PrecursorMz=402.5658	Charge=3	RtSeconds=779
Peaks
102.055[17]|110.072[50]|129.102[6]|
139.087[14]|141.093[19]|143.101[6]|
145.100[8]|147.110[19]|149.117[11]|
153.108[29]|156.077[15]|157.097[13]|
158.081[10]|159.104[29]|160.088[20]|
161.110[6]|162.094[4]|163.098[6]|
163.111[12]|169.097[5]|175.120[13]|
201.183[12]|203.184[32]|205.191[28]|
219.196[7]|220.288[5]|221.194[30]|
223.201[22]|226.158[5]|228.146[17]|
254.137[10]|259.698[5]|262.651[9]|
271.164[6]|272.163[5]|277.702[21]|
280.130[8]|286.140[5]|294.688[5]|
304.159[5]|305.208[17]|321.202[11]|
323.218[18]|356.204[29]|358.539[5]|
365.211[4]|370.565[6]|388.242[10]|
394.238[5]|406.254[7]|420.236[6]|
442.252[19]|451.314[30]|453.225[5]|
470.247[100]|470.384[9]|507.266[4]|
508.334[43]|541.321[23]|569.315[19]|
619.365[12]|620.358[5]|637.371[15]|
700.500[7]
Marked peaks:
mz,ion
102.055,imm. E
226.158,y1++
228.146,b2
286.140,internal VEG
356.204,b3
442.252,a4
451.314,y1
453.225,b4-NH3
470.247,b4
508.334,y2
541.321,a5
569.315,b5
619.365,y3-H2O
620.358,y3-NH3
637.371,y3
Peptide candidates:
* RAQNVEGK[+304.2054] [99%]
PTMs: an iTRAQ 8-plex tag on K8 | Monoisotopic mass: 1204.6831 Da | Error: -6.2 ppm | Matched intensity: 36% | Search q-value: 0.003 | Precursor neutral mass: 1204.676 Da

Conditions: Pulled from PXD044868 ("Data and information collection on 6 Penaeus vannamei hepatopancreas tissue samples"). Sample origin: Penaeus vannamei. The sample: material: hepatopancreas; treatment: white spot syndrome virus infection; time: 12 h post infection. Digestion protease: trypsin. The mass spectrometer was Q Exactive HF.